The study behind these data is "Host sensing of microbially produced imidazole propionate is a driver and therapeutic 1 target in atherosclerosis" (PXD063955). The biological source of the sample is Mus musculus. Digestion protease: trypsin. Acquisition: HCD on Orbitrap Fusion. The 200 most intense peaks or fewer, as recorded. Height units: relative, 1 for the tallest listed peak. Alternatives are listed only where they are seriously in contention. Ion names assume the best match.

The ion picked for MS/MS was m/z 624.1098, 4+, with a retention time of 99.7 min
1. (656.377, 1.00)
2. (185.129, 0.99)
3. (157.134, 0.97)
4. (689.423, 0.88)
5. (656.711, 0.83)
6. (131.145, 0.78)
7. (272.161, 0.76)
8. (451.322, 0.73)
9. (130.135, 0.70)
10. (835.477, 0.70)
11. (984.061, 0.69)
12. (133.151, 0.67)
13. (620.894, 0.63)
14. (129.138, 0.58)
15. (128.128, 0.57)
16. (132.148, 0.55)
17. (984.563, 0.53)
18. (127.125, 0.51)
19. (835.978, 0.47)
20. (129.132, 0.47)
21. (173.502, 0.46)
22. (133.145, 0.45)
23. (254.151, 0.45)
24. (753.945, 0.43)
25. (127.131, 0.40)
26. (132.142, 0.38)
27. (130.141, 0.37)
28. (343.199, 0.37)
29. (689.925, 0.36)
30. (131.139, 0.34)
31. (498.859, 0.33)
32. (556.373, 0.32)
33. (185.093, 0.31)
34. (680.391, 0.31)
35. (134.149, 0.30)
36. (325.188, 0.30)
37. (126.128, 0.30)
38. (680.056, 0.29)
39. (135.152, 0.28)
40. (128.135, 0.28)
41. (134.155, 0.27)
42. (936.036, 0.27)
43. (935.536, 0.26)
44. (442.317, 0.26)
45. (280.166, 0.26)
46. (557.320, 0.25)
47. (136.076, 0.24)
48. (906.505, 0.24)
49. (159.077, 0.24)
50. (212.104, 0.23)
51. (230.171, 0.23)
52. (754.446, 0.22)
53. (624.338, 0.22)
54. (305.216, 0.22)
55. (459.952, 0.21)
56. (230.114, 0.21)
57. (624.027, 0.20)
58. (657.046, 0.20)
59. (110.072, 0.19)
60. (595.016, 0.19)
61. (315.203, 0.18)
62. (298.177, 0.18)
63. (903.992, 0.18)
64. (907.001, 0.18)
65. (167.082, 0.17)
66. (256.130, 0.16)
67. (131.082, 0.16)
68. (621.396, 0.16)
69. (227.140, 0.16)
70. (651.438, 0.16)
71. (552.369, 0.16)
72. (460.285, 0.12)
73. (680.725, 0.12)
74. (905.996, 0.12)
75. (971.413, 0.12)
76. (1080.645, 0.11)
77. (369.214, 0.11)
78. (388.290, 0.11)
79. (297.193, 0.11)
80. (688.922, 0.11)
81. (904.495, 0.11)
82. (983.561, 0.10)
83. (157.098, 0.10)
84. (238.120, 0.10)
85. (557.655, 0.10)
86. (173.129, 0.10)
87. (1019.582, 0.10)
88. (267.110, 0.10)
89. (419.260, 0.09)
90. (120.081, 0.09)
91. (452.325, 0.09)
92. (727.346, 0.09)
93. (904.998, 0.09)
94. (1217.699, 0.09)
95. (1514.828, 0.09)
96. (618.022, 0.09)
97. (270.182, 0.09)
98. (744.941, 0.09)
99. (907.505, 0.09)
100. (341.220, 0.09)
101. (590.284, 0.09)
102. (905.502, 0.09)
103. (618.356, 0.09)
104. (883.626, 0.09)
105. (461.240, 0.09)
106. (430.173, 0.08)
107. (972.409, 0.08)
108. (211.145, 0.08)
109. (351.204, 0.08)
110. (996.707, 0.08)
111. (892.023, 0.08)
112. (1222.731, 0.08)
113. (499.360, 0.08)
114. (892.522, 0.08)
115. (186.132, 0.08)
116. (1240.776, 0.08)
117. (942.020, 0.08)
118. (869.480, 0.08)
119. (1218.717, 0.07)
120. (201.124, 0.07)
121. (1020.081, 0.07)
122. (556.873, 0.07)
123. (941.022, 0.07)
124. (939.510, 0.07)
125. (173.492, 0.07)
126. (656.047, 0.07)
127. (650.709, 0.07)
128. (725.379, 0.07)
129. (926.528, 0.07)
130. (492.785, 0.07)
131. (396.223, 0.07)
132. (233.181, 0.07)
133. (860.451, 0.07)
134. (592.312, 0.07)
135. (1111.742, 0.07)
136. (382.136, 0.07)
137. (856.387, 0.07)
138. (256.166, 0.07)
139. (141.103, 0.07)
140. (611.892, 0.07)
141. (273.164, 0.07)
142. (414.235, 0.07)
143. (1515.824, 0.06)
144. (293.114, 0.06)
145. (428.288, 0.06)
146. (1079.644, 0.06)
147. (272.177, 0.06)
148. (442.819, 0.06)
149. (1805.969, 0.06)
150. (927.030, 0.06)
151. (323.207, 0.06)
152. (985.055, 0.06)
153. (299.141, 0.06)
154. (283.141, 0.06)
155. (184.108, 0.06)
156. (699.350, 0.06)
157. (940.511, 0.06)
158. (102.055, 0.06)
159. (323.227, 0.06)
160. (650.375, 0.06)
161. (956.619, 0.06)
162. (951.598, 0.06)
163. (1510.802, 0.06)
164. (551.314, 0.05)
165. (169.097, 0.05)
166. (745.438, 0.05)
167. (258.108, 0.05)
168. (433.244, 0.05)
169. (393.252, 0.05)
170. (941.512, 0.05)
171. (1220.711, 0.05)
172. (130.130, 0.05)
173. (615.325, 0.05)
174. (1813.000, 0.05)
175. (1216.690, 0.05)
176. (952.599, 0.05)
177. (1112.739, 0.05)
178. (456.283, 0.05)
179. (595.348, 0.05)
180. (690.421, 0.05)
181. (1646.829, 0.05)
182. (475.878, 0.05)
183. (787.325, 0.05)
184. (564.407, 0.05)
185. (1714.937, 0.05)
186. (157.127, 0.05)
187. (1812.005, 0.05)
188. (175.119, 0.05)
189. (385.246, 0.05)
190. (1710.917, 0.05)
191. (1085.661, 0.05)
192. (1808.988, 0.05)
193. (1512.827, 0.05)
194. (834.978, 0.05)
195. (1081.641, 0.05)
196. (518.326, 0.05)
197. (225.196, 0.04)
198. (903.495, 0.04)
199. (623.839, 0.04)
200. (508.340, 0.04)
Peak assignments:
451.322  y1
883.626  y2
442.317  y2 2+
996.707  y3
498.859  y3 2+
1111.742  y4
556.373  y4 2+
1240.776  y5
620.894  y5 2+
689.423  y6 2+
459.952  y6 3+
753.945  y7 2+
835.477  y8 2+
557.320  y8 3+
892.023  y9 2+
595.016  y9 3+
935.536  y10 2+
984.061  y11 2+
656.377  y11 3+
1019.582  y12 2+
680.056  y12 3+
185.129  b2
272.161  b3
343.199  b4
456.283  b5
611.892  y5-H2O 2+
744.941  y7-H2O 2+
926.528  y10-H2O 2+
254.151  b3-H2O
325.188  b4-H2O
157.134  a2
315.203  a4
428.288  a5
131.082  int. AS-CO
141.103  int. AP-CO
157.098  int. PS-CO
159.077  int. AS
167.082  int. PS-H2O
169.097  int. AP
173.129  int. SI-CO
185.093  int. PS
201.124  int. SI
212.104  int. ASA-H2O
230.114  int. ASA
238.120  int. APS-H2O
256.130  int. APS
256.166  int. ALA
267.110  int. EH
280.166  int. PSI-H2O
293.114  int. YE
298.177  int. PSI
369.214  int. LAPS
382.136  int. HED
430.173  int. YEH
461.240  int. PSIY
590.284  int. PSIYE
727.346  int. PSIYEH
102.055  immonium E
110.072  immonium H
136.076  immonium Y
305.216  tag ion
126.128  reporter
127.125  reporter
127.131  reporter
128.128  reporter
128.135  reporter
129.132  reporter
129.138  reporter
130.130  reporter
130.135  reporter
130.141  reporter
131.139  reporter
131.145  reporter
132.142  reporter
132.148  reporter
133.145  reporter
133.151  reporter
134.149  reporter
134.155  reporter
135.152  reporter
186.132  b2 13C
273.164  b3 13C
442.819  y2 2+ 13C
452.325  y1 13C
460.285  y6 3+ 13C
499.360  y3 2+ 13C
556.873  y4 2+ 13C
557.655  y8 3+ 13C
595.348  y9 3+ 13C
621.396  y5 2+ 13C
656.711  y11 3+ 13C
657.046  y11 3+ 13C2
680.391  y12 3+ 13C
680.725  y12 3+ 13C2
689.925  y6 2+ 13C
690.421  y6 2+ 13C2
745.438  y7-H2O 2+ 13C
754.446  y7 2+ 13C
835.978  y8 2+ 13C
892.522  y9 2+ 13C
927.030  y10-H2O 2+ 13C
936.036  y10 2+ 13C
984.563  y11 2+ 13C
1020.081  y12 2+ 13C
1112.739  y4 13C
Hits: {"LASALAPSIYEHEDIK[TMTpro]K[TMTpro]": "confident, 99%"}
Mods: a TMTpro tag on K16 and a TMTpro tag on K17; Molecular formula: C101[13C]14H187N23[15N]4O33; Calculated monoisotopic mass: 2492.4136 Da; Backbone bonds with an ion: 15 of 16; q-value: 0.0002; Order taken from the database: L1-A2